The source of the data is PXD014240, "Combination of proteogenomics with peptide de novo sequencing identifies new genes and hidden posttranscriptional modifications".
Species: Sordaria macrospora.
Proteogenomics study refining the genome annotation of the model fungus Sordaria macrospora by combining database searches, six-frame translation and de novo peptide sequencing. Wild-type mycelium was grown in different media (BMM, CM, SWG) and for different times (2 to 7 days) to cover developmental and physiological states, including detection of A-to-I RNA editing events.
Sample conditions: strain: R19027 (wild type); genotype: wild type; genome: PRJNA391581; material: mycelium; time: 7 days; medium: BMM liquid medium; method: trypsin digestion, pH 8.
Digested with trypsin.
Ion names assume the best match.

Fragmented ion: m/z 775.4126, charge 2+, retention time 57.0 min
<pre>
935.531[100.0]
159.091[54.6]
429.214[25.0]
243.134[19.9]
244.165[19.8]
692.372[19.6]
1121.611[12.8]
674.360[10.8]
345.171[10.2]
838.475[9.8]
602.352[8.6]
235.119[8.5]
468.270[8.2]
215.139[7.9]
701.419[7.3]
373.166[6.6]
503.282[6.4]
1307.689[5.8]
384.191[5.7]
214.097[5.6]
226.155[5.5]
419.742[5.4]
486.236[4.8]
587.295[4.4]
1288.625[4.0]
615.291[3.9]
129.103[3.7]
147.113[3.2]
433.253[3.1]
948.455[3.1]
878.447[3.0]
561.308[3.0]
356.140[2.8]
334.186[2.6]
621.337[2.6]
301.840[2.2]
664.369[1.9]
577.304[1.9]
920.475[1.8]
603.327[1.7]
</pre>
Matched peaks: [(147.113, "y1 +K"), (244.165, "y2 +P"), (503.282, "y5 +TSA"), (602.352, "y6 +V"), (701.419, "y7 +V"), (838.475, "y8 +H"), (419.742, "y8^2"), (935.531, "y9 +P"), (468.270, "y9^2"), (1121.611, "y10 +W"), (561.308, "y10^2"), (1307.689, "y11 +W"), (243.134, "b2 +LE"), (429.214, "b3 +W"), (615.291, "b4 +W"), (129.103, "y1-H2O"), (226.155, "y2-H2O"), (215.139, "a2"), (587.295, "a4"), (235.119, "PH internal"), (334.186, "PHV internal"), (345.171, "WW-CO internal"), (373.166, "WW internal"), (433.253, "PHVV internal"), (621.337, "PHVVTS internal"), (159.091, "Imm-W")]
Best match: LEWWPHVVTSAPK
Confidence in the match: 99%
Chemical formula: C75H108N18O18 | Monoisotopic mass: 1548.8089 Da | Precursor mass error: +1.1 ppm | Cleavages seen: 9 of 12 | From protein: Nuclear movement protein nudC (SMACR_05775, A0A8S8ZL94) | Organism: Sordaria macrospora | Neutral mass: 1548.811 Da